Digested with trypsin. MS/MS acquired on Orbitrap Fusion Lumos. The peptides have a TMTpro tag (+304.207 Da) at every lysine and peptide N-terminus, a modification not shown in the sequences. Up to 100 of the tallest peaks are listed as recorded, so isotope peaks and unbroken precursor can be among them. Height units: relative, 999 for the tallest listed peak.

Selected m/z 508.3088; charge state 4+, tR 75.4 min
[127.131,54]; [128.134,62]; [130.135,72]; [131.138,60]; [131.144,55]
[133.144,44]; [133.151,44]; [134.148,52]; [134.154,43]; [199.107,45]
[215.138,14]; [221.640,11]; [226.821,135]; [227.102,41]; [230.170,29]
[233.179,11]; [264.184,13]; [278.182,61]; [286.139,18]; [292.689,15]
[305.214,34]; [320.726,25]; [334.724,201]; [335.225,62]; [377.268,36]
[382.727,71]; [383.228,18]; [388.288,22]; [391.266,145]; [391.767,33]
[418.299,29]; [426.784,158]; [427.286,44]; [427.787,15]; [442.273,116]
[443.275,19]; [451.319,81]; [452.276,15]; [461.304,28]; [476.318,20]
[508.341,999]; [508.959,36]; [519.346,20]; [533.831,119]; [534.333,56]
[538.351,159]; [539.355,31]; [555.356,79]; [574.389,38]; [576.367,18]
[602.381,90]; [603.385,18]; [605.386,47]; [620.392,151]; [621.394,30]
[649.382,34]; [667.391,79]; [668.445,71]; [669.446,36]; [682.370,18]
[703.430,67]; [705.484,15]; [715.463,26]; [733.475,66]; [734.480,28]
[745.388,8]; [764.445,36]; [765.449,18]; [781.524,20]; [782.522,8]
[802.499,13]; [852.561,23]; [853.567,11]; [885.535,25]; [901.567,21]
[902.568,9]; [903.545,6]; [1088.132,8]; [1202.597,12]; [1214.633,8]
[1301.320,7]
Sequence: HILIAVDLSPESK 99%
Elemental formula: C80[13C]14H158N18[15N]4O26
Precursor mass error: -0.4 ppm
Order not fixed by the main ion series: L8-S9
Fragment matches:
127.131  reporter ion
128.134  reporter ion
130.135  reporter ion
131.138  reporter ion
131.144  reporter ion
133.144  reporter ion
133.151  reporter ion
134.148  reporter ion
134.154  reporter ion
199.107  internal PE-CO
221.640  b1^2
227.102  internal PE
278.182  b2^2
286.139  internal AVD
305.214  cleaved tag
334.724  b3^2
335.225  b3^2 13C
382.727  y4^2
383.228  y4^2 13C
391.266  b4^2
391.767  b4^2 13C
426.784  b5^2
427.286  b5^2 13C
427.787  b5^2 13C2
442.273  b1
443.275  b1 13C
451.319  y1
476.318  b6^2
533.831  b7^2
534.333  b7^2 13C
538.351  y2
539.355  y2 13C
555.356  b2
649.382  y3-H2O
667.391  y3
668.445  b3
669.446  b3 13C
764.445  y4
765.449  y4 13C
781.524  b4
782.522  b4 13C
852.561  b5
853.567  b5 13C